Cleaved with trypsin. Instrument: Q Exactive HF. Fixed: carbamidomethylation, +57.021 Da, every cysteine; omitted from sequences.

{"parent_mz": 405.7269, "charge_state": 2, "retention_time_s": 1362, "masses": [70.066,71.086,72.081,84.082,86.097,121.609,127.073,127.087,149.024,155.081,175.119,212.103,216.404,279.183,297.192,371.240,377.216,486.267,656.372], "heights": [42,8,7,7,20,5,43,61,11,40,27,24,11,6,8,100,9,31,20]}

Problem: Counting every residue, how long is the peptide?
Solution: A total of 8 residues.

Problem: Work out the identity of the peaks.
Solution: 175.119: y1 +R | 371.240: y3 +PV | 486.267: y4 +D | 656.372: y6 +GI | 377.216: y7++ +P | 155.081: b2 +GP | 212.103: b3 +G | 127.087: a2 | 70.066: imm(P) | 72.081: imm(V) | 86.097: imm(L/I)

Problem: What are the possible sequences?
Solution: GPGIDPVR (0.99)

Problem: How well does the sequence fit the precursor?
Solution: Calculated m/z: 405.7271; error: -0.4 ppm.

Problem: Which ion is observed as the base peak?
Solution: Identity of m/z 371.240: y3 - the last 3 residues (PVR), charge 1+.

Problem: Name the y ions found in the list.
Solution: y1, y3, y4, y6 and y7.